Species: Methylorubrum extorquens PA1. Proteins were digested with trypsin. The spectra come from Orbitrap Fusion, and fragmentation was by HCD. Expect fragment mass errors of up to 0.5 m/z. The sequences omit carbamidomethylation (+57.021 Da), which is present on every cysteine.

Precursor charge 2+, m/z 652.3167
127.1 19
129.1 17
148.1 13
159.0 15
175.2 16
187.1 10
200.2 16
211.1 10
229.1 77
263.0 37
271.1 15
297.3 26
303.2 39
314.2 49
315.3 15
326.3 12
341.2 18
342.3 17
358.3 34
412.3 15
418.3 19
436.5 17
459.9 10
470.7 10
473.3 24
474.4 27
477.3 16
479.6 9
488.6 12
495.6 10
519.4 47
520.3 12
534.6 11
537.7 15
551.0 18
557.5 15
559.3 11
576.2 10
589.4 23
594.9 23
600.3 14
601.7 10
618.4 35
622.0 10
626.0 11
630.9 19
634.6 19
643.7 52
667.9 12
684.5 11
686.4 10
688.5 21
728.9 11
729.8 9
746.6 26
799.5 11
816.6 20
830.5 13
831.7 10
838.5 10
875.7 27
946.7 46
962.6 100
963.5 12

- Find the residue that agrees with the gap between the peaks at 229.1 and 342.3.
  The gap is 113.2, which matches leucine or isoleucine (L/I), residue mass 113.1.

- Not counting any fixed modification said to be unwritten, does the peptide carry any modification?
  No modifications to list.

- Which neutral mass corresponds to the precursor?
  The value is 1302.619 Da, the product of (m/z − 1.00728) and 2.

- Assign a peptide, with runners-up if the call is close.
  GGNISEQVTDQR, probability 0.99

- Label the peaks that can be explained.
    962.6 y8
  229.1 b3
  643.7 precursor-H2O++
  519.4 y4
  303.2 y2
  618.4 y5
  875.7 y7
  746.6 y6
  418.3 y3
  342.3 b4
  175.2 y1
  412.3 b5-NH3
  520.3 y4 isotope
  963.5 y8 isotope
  686.4 b7
  211.1 b3-H2O